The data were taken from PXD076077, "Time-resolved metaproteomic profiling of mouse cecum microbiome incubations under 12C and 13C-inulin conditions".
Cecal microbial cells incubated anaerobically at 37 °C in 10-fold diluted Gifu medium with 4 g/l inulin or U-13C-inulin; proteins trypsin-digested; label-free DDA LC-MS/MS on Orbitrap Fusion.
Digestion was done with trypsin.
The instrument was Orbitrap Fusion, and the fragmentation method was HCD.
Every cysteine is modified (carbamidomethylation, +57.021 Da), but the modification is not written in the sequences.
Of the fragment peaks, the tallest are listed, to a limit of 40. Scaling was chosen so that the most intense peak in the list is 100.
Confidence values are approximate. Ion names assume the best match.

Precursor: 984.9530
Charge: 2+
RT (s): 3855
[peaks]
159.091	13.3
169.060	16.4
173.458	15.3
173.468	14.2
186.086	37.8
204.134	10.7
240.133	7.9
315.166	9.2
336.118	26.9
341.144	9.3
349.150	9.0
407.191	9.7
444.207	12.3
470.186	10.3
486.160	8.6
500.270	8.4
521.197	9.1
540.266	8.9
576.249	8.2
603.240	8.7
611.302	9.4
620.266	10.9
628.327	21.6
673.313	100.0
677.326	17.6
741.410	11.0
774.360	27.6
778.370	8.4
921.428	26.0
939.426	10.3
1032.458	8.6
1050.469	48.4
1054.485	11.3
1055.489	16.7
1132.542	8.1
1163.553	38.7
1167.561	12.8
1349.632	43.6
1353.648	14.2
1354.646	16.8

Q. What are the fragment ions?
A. 204.134: y2, 673.313: y6, 774.360: y7, 921.428: y8, 1050.469: y9, 1163.553: y10, 1349.632: y11, 186.086: b2, 349.150: b3, 521.197: b5, 620.266: b6, 315.166: y3-H2O, 444.207: y4-H2O, 1032.458: y9-H2O, 169.060: b2-NH3, 603.240: b6-NH3, 336.118: internal YGD, 341.144: internal PNE, 470.186: internal PNEE, 159.091: imm(W)

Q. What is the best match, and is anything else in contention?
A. GQYGDVWIEFTPNEEGK (very strong)

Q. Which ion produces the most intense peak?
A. At m/z 673.313 the ion is y6, which denotes the last 6 residues (PNEEGK), charge 1+.

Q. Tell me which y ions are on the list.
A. y2, y6, y7, y8, y9, y10 and y11.

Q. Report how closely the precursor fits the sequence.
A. The mass error is +0.7 ppm, as the calculated m/z is 984.9523.

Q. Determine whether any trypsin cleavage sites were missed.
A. None.